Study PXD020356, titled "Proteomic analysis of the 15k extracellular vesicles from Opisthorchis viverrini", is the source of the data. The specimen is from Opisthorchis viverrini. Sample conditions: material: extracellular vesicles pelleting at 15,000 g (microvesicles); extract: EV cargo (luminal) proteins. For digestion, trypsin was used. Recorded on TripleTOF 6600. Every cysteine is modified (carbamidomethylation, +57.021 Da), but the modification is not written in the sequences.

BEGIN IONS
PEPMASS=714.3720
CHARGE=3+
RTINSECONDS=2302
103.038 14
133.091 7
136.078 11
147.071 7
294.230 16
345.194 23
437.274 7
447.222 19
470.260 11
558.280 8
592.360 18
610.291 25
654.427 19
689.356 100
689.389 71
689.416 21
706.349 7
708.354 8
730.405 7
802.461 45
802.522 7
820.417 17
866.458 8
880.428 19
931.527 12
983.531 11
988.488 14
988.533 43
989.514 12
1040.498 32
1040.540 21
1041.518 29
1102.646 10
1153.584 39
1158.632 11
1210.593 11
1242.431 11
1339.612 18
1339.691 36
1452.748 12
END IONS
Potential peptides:
  SPYVYPLYGLGELPQAFAR (99%)
PTMs: none
Elemental formula: C103H149N23O27
Mass error: -2.4 ppm
Backbone bonds with an ion: 9 of 18
Protein match: GDP dissociation inhibitor (X801_06348, A0A1S8WTQ2)
Fragment matches:
- 345.194: y6++
- 802.461: y7+
- 988.533: y9+
- 1158.632: y11+
- 447.222: b4+
- 610.291: b5+
- 820.417: b7+
- 1040.498: b9+
- 1153.584: b10+
- 1210.593: b11+
- 1452.748: b13+
- 136.078: Y immonium